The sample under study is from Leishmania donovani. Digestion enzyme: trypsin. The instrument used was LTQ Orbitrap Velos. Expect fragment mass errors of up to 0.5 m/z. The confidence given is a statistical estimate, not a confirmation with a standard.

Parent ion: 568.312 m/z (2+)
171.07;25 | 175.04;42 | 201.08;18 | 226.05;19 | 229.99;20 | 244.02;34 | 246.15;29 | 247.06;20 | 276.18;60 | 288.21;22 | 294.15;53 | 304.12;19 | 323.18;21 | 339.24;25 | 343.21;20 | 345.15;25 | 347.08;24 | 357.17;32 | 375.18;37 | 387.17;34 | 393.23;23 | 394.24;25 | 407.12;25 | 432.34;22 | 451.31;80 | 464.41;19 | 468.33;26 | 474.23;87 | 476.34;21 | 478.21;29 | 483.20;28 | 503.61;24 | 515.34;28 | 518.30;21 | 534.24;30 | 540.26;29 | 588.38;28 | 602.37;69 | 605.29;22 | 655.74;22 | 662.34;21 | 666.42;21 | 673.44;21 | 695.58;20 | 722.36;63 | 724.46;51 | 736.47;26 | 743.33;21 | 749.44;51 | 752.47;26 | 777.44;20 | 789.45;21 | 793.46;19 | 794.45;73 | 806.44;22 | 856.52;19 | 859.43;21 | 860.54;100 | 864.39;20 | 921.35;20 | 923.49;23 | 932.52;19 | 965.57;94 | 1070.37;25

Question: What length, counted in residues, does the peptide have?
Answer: 10 residues.

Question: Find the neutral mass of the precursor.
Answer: The value is 1134.609 Da, the product of (m/z − 1.00728) and 2.

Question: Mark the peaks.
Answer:
b8 860.54
y8 965.57
y4 474.23
y5 602.37
y2 276.18
y6 749.44
y1 175.04
y3 375.18
b4 387.17
a3 244.02
y3-H2O 357.17
b5 534.24
b2 171.07
b6 662.34
b7-H2O 743.33
y7 864.39

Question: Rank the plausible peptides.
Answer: AVTDFQVVTR
Posterior probability: 99%

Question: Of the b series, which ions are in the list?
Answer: b2, b4, b5, b6 and b8.

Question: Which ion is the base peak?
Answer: The signal at m/z 860.54 corresponds to b8, namely the first 8 residues (AVTDFQVV), charge 1+.

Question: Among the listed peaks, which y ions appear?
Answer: y1, y2, y3, y4, y5, y6, y7 and y8.

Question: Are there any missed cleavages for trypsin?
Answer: None.